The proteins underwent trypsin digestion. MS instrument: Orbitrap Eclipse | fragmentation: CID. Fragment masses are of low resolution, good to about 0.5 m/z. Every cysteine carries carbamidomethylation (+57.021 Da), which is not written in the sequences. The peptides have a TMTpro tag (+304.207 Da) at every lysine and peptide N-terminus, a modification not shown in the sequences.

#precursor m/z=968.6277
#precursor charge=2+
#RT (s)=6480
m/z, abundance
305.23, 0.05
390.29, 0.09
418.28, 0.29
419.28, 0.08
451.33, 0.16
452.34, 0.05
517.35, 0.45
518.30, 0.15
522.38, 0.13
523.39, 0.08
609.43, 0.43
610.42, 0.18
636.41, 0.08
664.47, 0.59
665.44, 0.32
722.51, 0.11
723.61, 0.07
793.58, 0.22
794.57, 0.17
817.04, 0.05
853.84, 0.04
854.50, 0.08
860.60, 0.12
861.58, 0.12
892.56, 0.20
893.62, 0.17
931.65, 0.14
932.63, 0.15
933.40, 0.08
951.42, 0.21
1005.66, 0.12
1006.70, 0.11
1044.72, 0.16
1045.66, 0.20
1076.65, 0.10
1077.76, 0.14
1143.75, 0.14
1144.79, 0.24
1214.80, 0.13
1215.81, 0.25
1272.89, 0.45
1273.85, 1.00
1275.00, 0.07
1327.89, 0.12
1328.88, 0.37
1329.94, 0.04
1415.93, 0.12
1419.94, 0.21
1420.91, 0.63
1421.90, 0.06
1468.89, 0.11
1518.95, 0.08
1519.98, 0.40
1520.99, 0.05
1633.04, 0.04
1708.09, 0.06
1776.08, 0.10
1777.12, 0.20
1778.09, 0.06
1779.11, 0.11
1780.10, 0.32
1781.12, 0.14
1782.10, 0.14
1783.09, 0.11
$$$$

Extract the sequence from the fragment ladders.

The neutral mass calculated from the precursor m/z 968.6277 and charge 2+ is 1935.241 Da.

Reading the y ions from the C-terminus, with water plus a proton (19.018) as the start:
y1 451.33: +432.31 = K(+304.21)
y2 522.38: +71.05 = A
y3 609.43: +87.05 = S
y4 722.51: +113.08 = L/I
y5 793.58: +71.07 = A
y6 892.56: +98.98 = V
y7 1005.66: +113.10 = L/I
y8 1076.65: +70.99 = A
y10 1272.89: +196.24 = maybe P + V; order not shown
y11 1419.94: +147.05 = F
y12 1518.95: +99.01 = V
How far from the last y ion to MH+? 417.30 = L/I with the terminal +304.21

For the b series, read from the N-terminus and start from a proton (1.007):
b1 418.28: +417.27 = L/I with the terminal +304.21
b2 517.35: +99.07 = V
b3 664.47: +147.12 = F
b5 860.60: +196.13 = maybe P + V; order not shown
b6 931.65: +71.05 = A
b7 1044.72: +113.07 = L/I
b8 1143.75: +99.03 = V
b9 1214.80: +71.05 = A
b10 1327.89: +113.09 = L/I
Remainder from the last b ion to MH+ minus water: 590.35 = residues left unassigned

Putting the steps together: LVF(196.13 Da)ALVALSAK. This is not a full sequence. L is written for L/I.

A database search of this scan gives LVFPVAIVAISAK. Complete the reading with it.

196.13 = PV (calculated 196.121)
The whole peptide comes to 1935.242 Da, against 1935.241 measured.

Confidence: very strong, 99%
Peak assignments: 390.29 (a1); 418.28 (b1); 419.28 (b1 M+1); 451.33 (y1); 452.34 (y1 M+1); 517.35 (b2); 518.30 (b2 M+1); 522.38 (y2); 609.43 (y3); 610.42 (y3 M+1); 636.41 (a3); 664.47 (b3); 665.44 (b3 M+1); 722.51 (y4); 793.58 (y5); 860.60 (b5); 892.56 (y6); 931.65 (b6); 1005.66 (y7); 1044.72 (b7); 1076.65 (y8); 1143.75 (b8); 1214.80 (b9); 1272.89 (y10); 1327.89 (b10); 1419.94 (y11); 1518.95 (y12)